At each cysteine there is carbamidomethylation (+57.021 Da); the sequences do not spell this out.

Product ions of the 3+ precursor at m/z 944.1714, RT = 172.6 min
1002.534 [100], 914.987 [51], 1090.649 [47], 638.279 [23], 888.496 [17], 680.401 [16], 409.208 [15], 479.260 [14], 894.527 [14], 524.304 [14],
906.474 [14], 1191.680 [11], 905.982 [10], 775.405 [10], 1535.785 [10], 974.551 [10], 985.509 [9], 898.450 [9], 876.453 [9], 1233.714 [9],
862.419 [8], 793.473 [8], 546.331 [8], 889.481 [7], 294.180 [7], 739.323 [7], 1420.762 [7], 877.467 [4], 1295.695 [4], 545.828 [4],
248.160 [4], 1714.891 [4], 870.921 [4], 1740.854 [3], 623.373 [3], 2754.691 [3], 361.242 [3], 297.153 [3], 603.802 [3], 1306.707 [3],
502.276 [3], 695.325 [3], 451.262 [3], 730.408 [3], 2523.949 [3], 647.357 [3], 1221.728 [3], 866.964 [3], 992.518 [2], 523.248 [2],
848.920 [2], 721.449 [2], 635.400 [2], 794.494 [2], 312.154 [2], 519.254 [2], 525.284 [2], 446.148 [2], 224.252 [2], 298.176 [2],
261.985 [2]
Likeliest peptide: LVEHPAQLNPPVDNDTPVTLGVYLTK - 0.99
Mods: none
Chemical formula: C128H204N32O40
Precursor mass error: +0.4 ppm
Explained intensity: 81%
Species: Homo sapiens
Measured neutral mass: 2829.492 Da
Order not fixed by the main ion series: L1-H4, P5-A6, P10-V12, P17-V18, T25-K26
Explained peaks: 248.160: y2 | 294.180: int. PPV | 297.153: int. PAQ | 298.176: int. TPV | 312.154: int. PVD | 361.242: y3 | 409.208: int. PPVD | 446.148: int. DNDT | 451.262: a4 | 479.260: b4 | 523.248: int. PPVDN | 524.304: y4 | 545.828: y10^2 | 623.373: y5 | 638.279: int. PPVDND | 647.357: b6 | 680.401: y6 | 775.405: b7 | 793.473: y7 | 862.419: b16-NH3^2 | 870.921: b16^2 | 888.496: b8 | 894.527: y8 | 905.982: y17-H2O^2 | 906.474: y17-NH3^2 | 914.987: y17^2 | 985.509: b9-NH3 | 1002.534: b9 | 1090.649: y10 | 1191.680: y11 | 1295.695: b12 | 1306.707: y12 | 1420.762: y13 | 1535.785: y14 | 1714.891: y16-NH3 | 1740.854: b16

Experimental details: The sample material stems from Homo sapiens. Fragmentation was done with HCD.